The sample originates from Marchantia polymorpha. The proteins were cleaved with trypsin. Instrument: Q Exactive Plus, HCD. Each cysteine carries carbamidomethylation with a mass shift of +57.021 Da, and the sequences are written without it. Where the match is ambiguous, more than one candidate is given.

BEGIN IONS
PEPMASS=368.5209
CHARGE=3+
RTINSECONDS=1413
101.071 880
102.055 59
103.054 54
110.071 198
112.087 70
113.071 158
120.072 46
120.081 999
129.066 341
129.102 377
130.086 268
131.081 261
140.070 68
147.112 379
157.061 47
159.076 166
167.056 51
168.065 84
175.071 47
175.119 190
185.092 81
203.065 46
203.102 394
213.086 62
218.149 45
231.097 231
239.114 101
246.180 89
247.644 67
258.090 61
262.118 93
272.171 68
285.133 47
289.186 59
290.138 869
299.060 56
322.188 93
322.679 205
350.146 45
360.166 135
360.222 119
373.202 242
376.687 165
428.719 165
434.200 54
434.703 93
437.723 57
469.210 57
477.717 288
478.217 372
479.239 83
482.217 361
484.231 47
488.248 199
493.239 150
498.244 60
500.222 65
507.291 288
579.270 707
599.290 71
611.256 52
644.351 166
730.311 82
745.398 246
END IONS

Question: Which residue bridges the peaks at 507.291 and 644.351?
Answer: A difference of 137.060 is observed; it matches histidine (H), residue mass 137.059.

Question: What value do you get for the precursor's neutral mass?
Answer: Applying (m/z − 1.00728) × 3 yields 1102.541 Da.

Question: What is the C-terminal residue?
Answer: Lysine (K)

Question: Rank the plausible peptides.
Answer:
1. GATETHFNVK (99%)

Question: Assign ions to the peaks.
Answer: a2 at 101.071, E immonium at 102.055, H immonium at 110.071, F immonium at 120.081, b2 at 129.066, y1-H2O at 129.102, y1-NH3 at 130.086, y1 at 147.112, int TE-CO at 203.102, int TE-H2O at 213.086, int TE at 231.097, int TH at 239.114, y2 at 246.180, int FN at 262.118, int HF at 285.133, y5++ at 322.679, y3 at 360.222, y6++ at 373.202, y7-H2O++ at 428.719, y7++ at 437.723, y8-H2O++ at 479.239, y8++ at 488.248, int HFNV at 498.244, int THFN at 500.222, y4 at 507.291, y5 at 644.351, y6 at 745.398

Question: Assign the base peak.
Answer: Assignment for m/z 120.081: F immonium, i.e. the immonium ion of phenylalanine.

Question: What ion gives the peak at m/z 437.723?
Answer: m/z 437.723 is identified as y7++, representing the last 7 residues (ETHFNVK), charge 2+.

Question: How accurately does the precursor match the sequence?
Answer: +0.1 ppm, based on a calculated m/z of 368.5209.